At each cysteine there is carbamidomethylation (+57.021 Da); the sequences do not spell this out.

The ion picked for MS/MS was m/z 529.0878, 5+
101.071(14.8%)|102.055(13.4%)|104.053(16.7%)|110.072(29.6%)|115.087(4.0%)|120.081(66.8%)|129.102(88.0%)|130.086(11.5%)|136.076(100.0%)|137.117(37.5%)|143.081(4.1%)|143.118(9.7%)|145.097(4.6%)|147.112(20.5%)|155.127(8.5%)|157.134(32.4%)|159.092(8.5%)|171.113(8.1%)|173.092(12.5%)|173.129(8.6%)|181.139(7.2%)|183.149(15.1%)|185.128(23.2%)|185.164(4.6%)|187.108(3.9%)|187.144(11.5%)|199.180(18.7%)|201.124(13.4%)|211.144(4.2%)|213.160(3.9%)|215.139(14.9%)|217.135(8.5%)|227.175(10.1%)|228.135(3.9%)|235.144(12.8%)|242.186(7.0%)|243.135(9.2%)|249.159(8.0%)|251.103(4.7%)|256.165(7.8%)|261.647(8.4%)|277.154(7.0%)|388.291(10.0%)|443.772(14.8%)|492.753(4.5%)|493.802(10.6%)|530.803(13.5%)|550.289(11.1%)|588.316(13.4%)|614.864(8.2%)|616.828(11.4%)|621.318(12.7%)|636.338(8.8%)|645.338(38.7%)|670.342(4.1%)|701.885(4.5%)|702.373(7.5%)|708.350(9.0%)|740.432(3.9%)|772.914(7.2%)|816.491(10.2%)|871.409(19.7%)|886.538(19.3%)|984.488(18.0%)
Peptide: MRYVASYLLAALGGN[+0.9840]SSPSAKDIKK
Confidence in the match: 99%
Alternatives: nothing close
Modifications: deamidation on N15 | Monoisotopic mass: 2640.3945 Da | Mass error: +3.1 ppm | Intensity explained: 48% | Backbone bonds with an ion: 15 of 24 | Source protein: Large ribosomal subunit protein P2 (RPLP2, P05387) | Precursor neutral mass: 2640.403 Da | Order not shown by the fragments: M1-V4, P18-A20, K21-D22, I23-K24
Annotated peaks: 104.053 [M immonium], 129.102 [y1-H2O], 130.086 [y1-NH3], 136.076 [Y immonium], 147.112 [y1], 211.144 [y5³⁺], 228.135 [int LGG], 256.165 [int LAA], 388.291 [y3], 443.772 [y8²⁺], 492.753 [b8²⁺], 530.803 [y10²⁺], 550.289 [b4], 588.316 [y11²⁺], 616.828 [y12²⁺], 621.318 [b5], 636.338 [y13-H2O²⁺], 645.338 [y13²⁺], 701.885 [y14²⁺], 708.350 [b6], 772.914 [y16²⁺], 871.409 [b7], 886.538 [y8], 984.488 [b8]

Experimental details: The specimen is from Homo sapiens. Experimental condition: material: cell lysate; method: SILAC, Q Exactive; silac pair: MCF-10A vs MCF-7. The peptides come from proteins digested with trypsin. Dissociation method: HCD.